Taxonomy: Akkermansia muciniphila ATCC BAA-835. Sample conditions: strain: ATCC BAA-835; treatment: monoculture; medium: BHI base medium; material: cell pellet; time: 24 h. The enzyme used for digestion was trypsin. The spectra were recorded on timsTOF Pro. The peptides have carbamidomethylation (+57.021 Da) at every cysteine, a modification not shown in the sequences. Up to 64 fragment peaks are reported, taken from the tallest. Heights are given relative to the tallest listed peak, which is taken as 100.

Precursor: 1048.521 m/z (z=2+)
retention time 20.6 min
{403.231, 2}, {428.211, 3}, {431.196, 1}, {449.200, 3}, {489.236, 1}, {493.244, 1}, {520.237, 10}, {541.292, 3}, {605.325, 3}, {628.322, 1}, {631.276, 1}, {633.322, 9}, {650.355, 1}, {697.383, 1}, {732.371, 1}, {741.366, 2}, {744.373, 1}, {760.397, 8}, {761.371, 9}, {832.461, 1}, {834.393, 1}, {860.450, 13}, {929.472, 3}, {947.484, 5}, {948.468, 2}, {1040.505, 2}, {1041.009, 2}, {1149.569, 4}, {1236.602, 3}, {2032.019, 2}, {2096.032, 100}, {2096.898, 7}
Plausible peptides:
1. YGVEAIQVSPEYPM[+15.9949]LIDR: 90%
Molecular formula: C94H146N22O30S
Intensity explained: 85%
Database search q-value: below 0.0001
Observed mass: 2095.027 Da
Order not fixed by the main ion series: Y1-E4, P10-Y12, P13-L15, I16-R18
Identified fragments: y(3) (403.231), b(4)-H2O (431.196), b(4) (449.200), internal M[+15.9949]LID (489.236), b(5) (520.237), a(6) (605.325), b(6) (633.322), y(12) 2+ (732.371), y(6) (760.397), b(7) (761.371), a(8) (832.461), b(8) (860.450), b(9)-H2O (929.472), b(9) (947.484), y(9) (1149.569), y(10) (1236.602), precursor (2096.032)